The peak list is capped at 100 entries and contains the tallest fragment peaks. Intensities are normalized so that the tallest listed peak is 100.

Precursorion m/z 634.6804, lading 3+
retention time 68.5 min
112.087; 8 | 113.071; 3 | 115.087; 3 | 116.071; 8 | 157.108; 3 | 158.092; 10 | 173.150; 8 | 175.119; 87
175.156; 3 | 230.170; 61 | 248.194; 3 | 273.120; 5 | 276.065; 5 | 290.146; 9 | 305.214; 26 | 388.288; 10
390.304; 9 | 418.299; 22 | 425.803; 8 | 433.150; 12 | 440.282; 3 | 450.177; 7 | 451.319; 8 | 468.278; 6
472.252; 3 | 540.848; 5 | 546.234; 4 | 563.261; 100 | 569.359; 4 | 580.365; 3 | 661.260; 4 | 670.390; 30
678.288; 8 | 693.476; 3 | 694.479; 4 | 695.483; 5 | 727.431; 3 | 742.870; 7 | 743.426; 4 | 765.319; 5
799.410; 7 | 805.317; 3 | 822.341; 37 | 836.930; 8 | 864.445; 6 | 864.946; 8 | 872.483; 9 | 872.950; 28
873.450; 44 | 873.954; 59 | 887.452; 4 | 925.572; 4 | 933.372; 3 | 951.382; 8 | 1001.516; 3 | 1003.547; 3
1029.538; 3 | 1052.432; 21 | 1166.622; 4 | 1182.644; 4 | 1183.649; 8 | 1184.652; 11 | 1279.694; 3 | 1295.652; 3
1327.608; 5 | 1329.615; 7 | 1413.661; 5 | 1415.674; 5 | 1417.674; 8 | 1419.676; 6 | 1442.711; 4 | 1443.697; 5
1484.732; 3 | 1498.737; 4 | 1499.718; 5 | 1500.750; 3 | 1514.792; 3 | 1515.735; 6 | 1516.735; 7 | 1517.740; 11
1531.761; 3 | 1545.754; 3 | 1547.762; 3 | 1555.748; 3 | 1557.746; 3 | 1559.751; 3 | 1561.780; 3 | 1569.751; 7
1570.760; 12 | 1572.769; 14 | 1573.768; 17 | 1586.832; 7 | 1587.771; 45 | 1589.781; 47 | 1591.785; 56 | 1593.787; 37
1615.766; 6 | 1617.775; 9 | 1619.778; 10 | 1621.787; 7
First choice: (tmtpro)-LK(tmtpro)TEGSDLC(cam)DR (prob. 0.99)
Modifications: a TMTpro tag on the N-terminus, a TMTpro tag on K2 and carbamidomethylation on C9
Formula: C67[13C]14H138N18[15N]4O27S
Theoretical neutral mass: 1901.0174 Da
Explained intensity: 38%
Bond coverage: 10 of 10
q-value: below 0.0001
Protein match: Dolichyl-diphosphooligosaccharide--protein glycosyltransferase subunit 1 (RPN1, P04843)
Peak identities: 175.119: y1 +R | 290.146: y2 +D | 450.177: y3 +C(cam) | 563.261: y4 +L | 678.288: y5 +D | 765.319: y6 +S | 822.341: y7 +G | 951.382: y8 +E | 1052.432: y9 +T | 1484.732: y10 +K(tmtpro) | 742.870: y10^2 | 418.299: b1 +(tmtpro)-L | 425.803: b2^2 +K(tmtpro) | 540.848: b4^2 +TE | 569.359: b5^2 +G | 670.390: b7^2 +SD | 157.108: y1-H2O | 158.092: y1-NH3 | 273.120: y2-NH3 | 433.150: y3-NH3 | 546.234: y4-NH3 | 661.260: y5-NH3 | 805.317: y7-NH3 | 933.372: y8-H2O | 390.304: a1 | 112.087: imm. R-NH3 | 305.214: cleaved tag

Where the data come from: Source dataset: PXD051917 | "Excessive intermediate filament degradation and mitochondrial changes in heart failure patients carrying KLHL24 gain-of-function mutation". The sample was obtained from Homo sapiens. Cardiomyocytes were lysed in SDS, reduced, alkylated, digested with trypsin, labelled with TMTpro, pooled and split into 20 high-pH fractions. FFPE heart tissue was digested label-free. Both were run on nanoLC C18 with Orbitrap Exploris 480 DDA. Enzymatic digestion was performed using trypsin. These are HCD spectra acquired on Orbitrap Exploris 480.